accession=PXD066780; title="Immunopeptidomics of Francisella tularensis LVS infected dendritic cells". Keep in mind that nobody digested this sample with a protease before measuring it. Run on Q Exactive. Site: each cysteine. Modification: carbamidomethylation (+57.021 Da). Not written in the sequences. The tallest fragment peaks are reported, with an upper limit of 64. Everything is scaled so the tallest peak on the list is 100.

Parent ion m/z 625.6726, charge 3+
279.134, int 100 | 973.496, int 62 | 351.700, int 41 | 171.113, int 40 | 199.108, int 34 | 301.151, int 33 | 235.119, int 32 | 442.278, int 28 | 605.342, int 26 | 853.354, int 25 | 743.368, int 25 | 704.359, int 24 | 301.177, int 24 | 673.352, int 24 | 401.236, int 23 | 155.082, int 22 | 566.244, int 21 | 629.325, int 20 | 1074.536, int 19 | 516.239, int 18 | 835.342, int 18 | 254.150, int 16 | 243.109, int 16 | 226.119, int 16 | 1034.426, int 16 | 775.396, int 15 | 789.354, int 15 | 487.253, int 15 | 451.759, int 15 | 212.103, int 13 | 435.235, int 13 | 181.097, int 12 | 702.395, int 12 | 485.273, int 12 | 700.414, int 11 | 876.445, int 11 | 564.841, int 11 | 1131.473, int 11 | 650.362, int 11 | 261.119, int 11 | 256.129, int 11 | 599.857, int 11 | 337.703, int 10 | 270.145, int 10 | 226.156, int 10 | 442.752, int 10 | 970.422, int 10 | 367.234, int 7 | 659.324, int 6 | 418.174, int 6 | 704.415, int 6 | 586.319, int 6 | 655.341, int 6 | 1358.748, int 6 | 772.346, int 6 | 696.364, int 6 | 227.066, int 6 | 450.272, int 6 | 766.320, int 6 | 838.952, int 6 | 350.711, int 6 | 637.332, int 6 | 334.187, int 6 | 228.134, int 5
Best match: TPGVLPHVTPTASKSTPNA
Certainty: 99%
Modified residues: none
Intensity explained: 42%
Backbone bonds with an ion: 9 of 18
Taxon: Mus musculus
Neutral mass: 1873.996 Da
Assigned peaks:
| m/z | ion |
|---|---|
| 171.11 | a(2) |
| 181.10 | b(2)-H2O |
| 199.11 | b(2) |
| 228.13 | a(3) |
| 254.15 | internal PGV |
| 256.13 | b(3) |
| 270.15 | internal PTA |
| 301.15 | y(3) |
| 334.19 | internal PHV |
| 351.70 | b(7)²⁺ |
| 367.23 | internal PGVL |
| 401.24 | b(8)²⁺ |
| 435.24 | internal PHVT |
| 442.75 | b(9)-H2O²⁺ |
| 450.27 | b(5)-H2O |
| 451.76 | b(9)²⁺ |
| 485.27 | internal PTASK |
| 487.25 | y(10)²⁺ |
| 702.40 | b(7) |
| 704.36 | y(7) |
| 775.40 | y(8) |
| 838.95 | y(17)²⁺ |
| 876.45 | y(9) |
| 973.50 | y(10) |
| 1074.54 | y(11) |